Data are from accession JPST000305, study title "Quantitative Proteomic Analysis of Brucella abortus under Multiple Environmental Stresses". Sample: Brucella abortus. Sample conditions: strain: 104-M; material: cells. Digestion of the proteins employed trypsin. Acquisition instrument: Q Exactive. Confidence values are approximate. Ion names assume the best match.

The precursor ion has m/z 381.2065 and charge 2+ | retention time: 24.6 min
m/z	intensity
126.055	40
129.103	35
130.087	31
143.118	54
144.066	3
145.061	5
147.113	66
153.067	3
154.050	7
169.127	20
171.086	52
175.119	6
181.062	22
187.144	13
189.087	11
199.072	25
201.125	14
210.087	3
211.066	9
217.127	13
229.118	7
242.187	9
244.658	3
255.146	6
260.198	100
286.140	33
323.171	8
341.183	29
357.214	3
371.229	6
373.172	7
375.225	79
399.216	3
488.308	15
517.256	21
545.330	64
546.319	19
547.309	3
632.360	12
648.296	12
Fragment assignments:
147.11  y1 +K
260.20  y2 +L
375.23  y3 +D
488.31  y4 +I
244.66  y4++
545.33  y5 +G
632.36  y6 +S
129.10  y1-H2O
130.09  y1-NH3
242.19  y2-H2O
357.21  y3-H2O
199.07  b2-H2O
189.09  a2
145.06  int(SG)
201.13  int(ID-CO)
229.12  int(ID)
286.14  int(GID)
373.17  int(SGID)
Peptide call: ESGIDLK, 99%
Chemical formula: C32H56N8O13
Monoisotopic mass: 760.3967 Da
Share of listed intensity explained: 60%
Bonds covered: 6 of 6
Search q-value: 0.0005
Source protein: Chaperone protein DnaK (dnaK, Q57AD7)
Species: Brucella abortus